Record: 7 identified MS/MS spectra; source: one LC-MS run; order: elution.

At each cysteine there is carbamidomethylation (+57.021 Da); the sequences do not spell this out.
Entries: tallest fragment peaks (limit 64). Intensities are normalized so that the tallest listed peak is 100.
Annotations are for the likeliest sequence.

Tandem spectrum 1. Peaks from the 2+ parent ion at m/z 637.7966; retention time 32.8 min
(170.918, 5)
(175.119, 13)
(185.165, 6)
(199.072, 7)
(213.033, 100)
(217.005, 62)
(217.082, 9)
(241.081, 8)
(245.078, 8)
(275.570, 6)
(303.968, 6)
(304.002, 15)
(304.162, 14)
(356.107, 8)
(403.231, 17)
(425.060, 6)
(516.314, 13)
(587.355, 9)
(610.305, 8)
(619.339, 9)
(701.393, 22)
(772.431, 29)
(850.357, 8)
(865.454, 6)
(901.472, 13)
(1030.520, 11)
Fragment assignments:
m/z 175.12: y1
m/z 304.16: y2
m/z 403.23: y3
m/z 516.31: y4
m/z 587.36: y5
m/z 701.39: y6
m/z 772.43: y7
m/z 901.47: y8
m/z 1030.52: y9
m/z 245.08: b2
m/z 356.11: b3-H2O
m/z 217.08: a2
Putative peptide: EDEEANALVER
Match probability: 0.99
Next best: none found
Modifications: none

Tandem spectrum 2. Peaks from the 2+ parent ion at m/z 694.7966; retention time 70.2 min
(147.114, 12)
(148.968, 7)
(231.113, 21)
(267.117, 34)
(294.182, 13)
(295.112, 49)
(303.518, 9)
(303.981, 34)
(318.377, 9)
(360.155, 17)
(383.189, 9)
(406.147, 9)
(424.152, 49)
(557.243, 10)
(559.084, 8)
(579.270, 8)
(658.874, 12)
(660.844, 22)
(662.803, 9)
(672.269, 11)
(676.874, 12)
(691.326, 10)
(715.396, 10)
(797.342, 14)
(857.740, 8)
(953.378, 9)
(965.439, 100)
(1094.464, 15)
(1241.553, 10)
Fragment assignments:
m/z 147.11: y1
m/z 294.18: y2
m/z 797.34: y6
m/z 965.44: y8
m/z 1094.46: y9
m/z 1241.55: y10
m/z 295.11: b2
m/z 424.15: b3
m/z 231.11: b2-CH4SO
m/z 360.16: b3-CH4SO
m/z 406.15: b3-H2O
m/z 267.12: a2
m/z 662.80: precursor-CH4SO++
m/z 557.24: int. PACLD
m/z 672.27: int. PACLDD
Putative peptide: M[Oxidation]FEPACLDDFK
Match probability: 0.99
Next best: none found
Modifications: oxidation on M1

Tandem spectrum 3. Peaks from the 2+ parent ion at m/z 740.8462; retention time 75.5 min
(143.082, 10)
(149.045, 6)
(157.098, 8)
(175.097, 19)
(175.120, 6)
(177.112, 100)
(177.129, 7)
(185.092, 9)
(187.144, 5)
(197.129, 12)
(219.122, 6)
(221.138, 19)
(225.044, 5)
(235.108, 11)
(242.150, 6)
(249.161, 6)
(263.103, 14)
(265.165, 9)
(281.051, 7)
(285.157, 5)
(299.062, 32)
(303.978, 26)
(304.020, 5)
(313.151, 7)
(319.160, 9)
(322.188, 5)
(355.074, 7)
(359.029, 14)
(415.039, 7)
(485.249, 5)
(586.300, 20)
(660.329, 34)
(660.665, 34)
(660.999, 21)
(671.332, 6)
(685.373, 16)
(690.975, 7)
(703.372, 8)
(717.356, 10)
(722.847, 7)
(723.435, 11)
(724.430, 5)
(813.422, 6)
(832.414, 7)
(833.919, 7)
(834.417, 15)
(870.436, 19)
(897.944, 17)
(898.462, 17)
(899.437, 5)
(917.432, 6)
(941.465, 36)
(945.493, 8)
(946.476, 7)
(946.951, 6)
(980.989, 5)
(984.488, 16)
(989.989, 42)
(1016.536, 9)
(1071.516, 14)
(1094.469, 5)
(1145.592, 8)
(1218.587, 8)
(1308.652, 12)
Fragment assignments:
m/z 175.12: y1
m/z 322.19: y2
m/z 485.25: y3
m/z 586.30: y4
m/z 685.37: y5
m/z 813.42: y6
m/z 870.44: y7
m/z 984.49: y8
m/z 1071.52: y9
m/z 1218.59: y10
m/z 263.10: b2
m/z 235.11: a2
Putative peptide: FDFSNGQVTYFR
Match probability: 0.99
Next best: none found
Modifications: none

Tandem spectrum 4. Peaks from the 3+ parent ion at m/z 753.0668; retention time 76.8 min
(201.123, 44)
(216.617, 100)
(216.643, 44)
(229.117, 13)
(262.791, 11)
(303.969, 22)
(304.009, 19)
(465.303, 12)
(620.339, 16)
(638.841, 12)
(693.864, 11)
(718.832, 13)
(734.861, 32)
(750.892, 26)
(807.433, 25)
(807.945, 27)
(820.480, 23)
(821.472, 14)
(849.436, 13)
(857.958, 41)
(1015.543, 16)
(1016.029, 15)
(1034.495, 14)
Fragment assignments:
m/z 820.48: y8
m/z 620.34: y12++
m/z 693.86: y13++
m/z 750.89: y14++
m/z 807.43: y15++
m/z 857.96: y16++
m/z 229.12: b2
m/z 849.44: y16-NH3++
m/z 201.12: a2
Putative peptide: DLSNLTINFGPQHPAAHGVLR
Match probability: 0.90
Next best: none found
Modifications: none

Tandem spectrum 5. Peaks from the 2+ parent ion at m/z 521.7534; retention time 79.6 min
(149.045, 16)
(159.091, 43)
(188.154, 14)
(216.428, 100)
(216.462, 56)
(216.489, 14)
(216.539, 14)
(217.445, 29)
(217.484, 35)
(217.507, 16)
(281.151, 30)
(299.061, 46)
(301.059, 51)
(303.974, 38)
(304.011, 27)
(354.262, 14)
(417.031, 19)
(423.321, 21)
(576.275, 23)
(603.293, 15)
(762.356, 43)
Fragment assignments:
m/z 281.15: y2
m/z 576.28: b5
m/z 762.36: b6
m/z 159.09: imm. W
Putative peptide: KDGFQWYV
Match probability: 0.90
Next best: none found
Modifications: none

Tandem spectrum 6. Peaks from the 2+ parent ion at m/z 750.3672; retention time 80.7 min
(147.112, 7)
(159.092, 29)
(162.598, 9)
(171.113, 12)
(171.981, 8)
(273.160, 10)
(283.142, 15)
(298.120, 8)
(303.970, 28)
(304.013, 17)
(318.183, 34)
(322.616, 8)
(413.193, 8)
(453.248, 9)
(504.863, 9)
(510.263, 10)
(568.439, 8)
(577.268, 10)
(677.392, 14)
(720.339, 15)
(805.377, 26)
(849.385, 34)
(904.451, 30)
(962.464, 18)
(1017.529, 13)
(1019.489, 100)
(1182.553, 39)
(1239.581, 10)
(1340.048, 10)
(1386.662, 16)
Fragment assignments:
m/z 147.11: y1
m/z 720.34: y6
m/z 849.39: y7
m/z 962.46: y8
m/z 1019.49: y9
m/z 1182.55: y10
m/z 1386.66: y12
m/z 171.11: b2
m/z 318.18: b3
Putative peptide: LGFYGLEETDLDK
Match probability: 0.99
Next best: none found
Modifications: none

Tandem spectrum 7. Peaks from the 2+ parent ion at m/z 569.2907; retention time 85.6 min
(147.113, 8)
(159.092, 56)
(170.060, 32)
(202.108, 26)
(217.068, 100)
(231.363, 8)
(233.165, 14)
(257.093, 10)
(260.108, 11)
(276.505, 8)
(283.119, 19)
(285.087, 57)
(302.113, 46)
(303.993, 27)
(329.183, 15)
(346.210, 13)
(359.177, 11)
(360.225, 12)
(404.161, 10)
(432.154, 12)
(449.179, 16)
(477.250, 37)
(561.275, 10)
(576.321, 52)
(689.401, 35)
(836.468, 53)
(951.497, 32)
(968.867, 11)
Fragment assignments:
m/z 147.11: y1
m/z 346.21: y3
m/z 477.25: y4
m/z 576.32: y5
m/z 689.40: y6
m/z 836.47: y7
m/z 951.50: y8
m/z 302.11: b2
m/z 449.18: b3
m/z 329.18: y3-NH3
m/z 260.11: int. MQ
m/z 359.18: int. VMQ
m/z 360.23: int. FIV
m/z 159.09: imm. W
Putative peptide: WDFIVMQAK
Match probability: 0.99
Next best: none found
Modifications: none

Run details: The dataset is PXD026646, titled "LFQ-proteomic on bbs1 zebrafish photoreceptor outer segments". Species: Danio rerio. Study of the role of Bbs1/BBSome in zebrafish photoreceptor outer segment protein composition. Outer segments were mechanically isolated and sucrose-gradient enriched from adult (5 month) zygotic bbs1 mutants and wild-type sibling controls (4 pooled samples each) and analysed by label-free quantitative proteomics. Outer segments isolated from dissected retinae, sucrose gradient enrichment, iST kit digestion (trypsin), iRT spike-in; nanoLC C18 (M-Class) on Q Exactive HF-X, DDA top20 HCD, label-free quantification. Sample details: material: photoreceptor outer segments (retina); genotype: wild type sibling; time: adult, 5 months; extract: sucrose gradient enriched outer segments. Cleaved with trypsin. Dissociation method: HCD.